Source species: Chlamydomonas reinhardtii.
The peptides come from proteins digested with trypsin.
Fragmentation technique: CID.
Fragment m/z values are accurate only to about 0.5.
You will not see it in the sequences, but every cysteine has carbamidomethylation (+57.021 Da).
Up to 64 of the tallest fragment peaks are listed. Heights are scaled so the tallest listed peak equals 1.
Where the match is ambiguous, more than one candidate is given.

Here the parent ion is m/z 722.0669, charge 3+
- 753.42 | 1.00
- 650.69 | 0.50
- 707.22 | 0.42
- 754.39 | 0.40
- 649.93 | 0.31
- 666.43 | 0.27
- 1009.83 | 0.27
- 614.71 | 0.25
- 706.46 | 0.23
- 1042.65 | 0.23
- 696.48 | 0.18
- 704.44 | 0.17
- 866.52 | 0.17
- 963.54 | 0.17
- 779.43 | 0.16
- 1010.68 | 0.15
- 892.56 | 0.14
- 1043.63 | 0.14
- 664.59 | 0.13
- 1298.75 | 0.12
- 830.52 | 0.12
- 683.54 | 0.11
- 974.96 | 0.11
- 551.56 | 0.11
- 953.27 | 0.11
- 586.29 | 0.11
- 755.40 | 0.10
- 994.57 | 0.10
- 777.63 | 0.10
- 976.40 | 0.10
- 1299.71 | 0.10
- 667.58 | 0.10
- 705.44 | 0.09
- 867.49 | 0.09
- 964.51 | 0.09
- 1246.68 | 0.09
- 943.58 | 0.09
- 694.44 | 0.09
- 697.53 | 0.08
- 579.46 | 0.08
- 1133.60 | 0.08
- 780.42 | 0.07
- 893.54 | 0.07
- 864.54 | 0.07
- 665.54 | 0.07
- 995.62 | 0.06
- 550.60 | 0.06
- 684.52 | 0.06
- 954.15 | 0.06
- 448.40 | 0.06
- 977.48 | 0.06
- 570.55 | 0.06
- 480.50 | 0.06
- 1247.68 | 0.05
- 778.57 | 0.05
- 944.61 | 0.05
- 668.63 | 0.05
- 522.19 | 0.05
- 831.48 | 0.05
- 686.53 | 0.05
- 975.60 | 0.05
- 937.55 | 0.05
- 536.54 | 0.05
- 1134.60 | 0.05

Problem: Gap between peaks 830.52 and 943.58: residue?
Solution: They sit 113.06 apart, and that matches leucine or isoleucine (L/I) (residue mass 113.08).

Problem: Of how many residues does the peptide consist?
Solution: 20 residues in total.

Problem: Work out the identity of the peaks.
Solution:
y6	753.42
y6 13C	754.39
b13^2	649.93
b6-NH3	666.43
b19^2	1009.83
b12^2	614.71
b14^2	706.46
b9	1042.65
y5	696.48
y7	866.52
b9 13C	1043.63
b13	1298.75
b7	830.52
b6	683.54
b18^2	953.27
y9	994.57
b13 13C	1299.71
b6-NH3 13C	667.58
y7 13C	867.49
b8	943.58
y5 13C	697.53
y9 13C	995.62
b10^2	550.60
b6 13C	684.52
b8 13C	944.61
b7 13C	831.48
y8	937.55

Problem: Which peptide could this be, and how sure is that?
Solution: LSQLQLFLVGAGALGCEFLK
Probability: 99%
Next best: nothing close